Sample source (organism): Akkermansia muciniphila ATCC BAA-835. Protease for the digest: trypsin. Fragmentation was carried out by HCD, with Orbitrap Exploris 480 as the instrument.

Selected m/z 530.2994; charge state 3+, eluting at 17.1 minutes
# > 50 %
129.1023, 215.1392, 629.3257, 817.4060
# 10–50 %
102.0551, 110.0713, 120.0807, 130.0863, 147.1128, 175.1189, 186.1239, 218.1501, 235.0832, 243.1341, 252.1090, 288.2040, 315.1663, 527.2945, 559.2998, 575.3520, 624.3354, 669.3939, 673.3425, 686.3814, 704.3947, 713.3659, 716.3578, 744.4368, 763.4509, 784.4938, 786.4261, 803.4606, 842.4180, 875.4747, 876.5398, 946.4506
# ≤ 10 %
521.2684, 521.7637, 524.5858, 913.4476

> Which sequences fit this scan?
* NHPPLNLVEATQKK (firm)

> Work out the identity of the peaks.
129.1023 [y(1)-H2O] | 673.3425 [b(6)] | 704.3947 [y(6)] | 669.3939 [y(12)++] | 110.0713 [immonium H] | 786.4261 [b(7)] | 147.1128 [y(1)] | 252.1090 [b(2)] | 803.4606 [y(7)] | 235.0832 [b(2)-NH3] | 575.3520 [y(5)] | 130.0863 [y(1)-NH3] | 559.2998 [b(5)] | 686.3814 [y(6)-H2O] | 102.0551 [immonium E]

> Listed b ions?
b2, b5, b6 and b7.

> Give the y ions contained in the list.
y1, y5, y6, y7 and y12.